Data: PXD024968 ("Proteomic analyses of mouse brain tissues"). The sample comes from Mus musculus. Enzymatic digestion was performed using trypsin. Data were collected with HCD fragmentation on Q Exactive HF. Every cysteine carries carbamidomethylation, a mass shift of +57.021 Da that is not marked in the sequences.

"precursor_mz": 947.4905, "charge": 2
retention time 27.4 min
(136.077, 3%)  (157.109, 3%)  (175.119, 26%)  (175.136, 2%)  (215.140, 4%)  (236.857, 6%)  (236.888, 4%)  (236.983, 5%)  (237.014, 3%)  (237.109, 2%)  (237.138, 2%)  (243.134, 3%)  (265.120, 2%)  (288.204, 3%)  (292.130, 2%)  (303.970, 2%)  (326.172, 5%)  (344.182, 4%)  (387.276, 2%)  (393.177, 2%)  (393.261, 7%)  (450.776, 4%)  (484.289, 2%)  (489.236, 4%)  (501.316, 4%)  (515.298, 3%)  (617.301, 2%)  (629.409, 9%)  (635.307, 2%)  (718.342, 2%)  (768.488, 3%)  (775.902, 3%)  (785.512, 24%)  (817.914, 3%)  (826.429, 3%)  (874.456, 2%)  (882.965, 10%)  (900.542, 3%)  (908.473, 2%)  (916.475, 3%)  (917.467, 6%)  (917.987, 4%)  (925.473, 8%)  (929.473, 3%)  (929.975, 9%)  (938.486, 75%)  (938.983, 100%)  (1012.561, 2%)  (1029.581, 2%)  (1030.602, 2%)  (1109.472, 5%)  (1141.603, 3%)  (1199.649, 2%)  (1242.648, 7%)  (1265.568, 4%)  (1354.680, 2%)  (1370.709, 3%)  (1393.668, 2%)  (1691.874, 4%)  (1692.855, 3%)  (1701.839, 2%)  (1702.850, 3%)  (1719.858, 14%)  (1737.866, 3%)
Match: ELTYQTEEDRKNVLR
Assignment confidence: very high, 99%
PTMs: none | Matched intensity: 82% | Bond coverage: 12 of 14 | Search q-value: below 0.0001 | Order taken from the database: Y4-Q5, T6-E7
Explained peaks:
(136.077, 3%) [immonium Y]  (157.109, 3%) [y1-H2O+]  (175.119, 26%) [y1+]  (175.136, 2%) [unknown]  (215.140, 4%) [a2+]  (236.857, 6%) [unknown]  (236.888, 4%) [unknown]  (236.983, 5%) [unknown]  (237.014, 3%) [unknown]  (237.109, 2%) [unknown]  (237.138, 2%) [unknown]  (243.134, 3%) [b2+]  (265.120, 2%) [int TY]  (288.204, 3%) [y2+]  (292.130, 2%) [int YQ]  (303.970, 2%) [unknown]  (326.172, 5%) [b3-H2O+]  (344.182, 4%) [b3+]  (387.276, 2%) [y3+]  (393.177, 2%) [int TYQ]  (393.261, 7%) [unknown]  (450.776, 4%) [y7++]  (484.289, 2%) [y4-NH3+]  (489.236, 4%) [b4-H2O+]  (501.316, 4%) [y4+]  (515.298, 3%) [y8++]  (617.301, 2%) [b5-H2O+]  (629.409, 9%) [y5+]  (635.307, 2%) [b5+]  (718.342, 2%) [b6-H2O+]  (768.488, 3%) [y6-NH3+]  (775.902, 3%) [y12++]  (785.512, 24%) [y6+]  (817.914, 3%) [y13-NH3++]  (826.429, 3%) [y13++]  (874.456, 2%) [y14-NH3++]  (882.965, 10%) [y14++]  (900.542, 3%) [y7+]  (908.473, 2%) [unknown]  (916.475, 3%) [unknown]  (917.467, 6%) [unknown]  (917.987, 4%) [unknown]  (925.473, 8%) [unknown]  (929.473, 3%) [unknown]  (929.975, 9%) [unknown]  (938.486, 75%) [prec-H2O++]  (938.983, 100%) [prec-NH3++]  (1012.561, 2%) [y8-NH3+]  (1029.581, 2%) [y8+]  (1030.602, 2%) [unknown]  (1109.472, 5%) [b9+]  (1141.603, 3%) [y9-NH3+]  (1199.649, 2%) [unknown]  (1242.648, 7%) [y10-NH3+]  (1265.568, 4%) [b10+]  (1354.680, 2%) [unknown]  (1370.709, 3%) [y11-NH3+]  (1393.668, 2%) [b11+]  (1691.874, 4%) [a14+]  (1692.855, 3%) [unknown]  (1701.839, 2%) [b14-H2O+]  (1702.850, 3%) [b14-NH3+]  (1719.858, 14%) [b14+]  (1737.866, 3%) [unknown]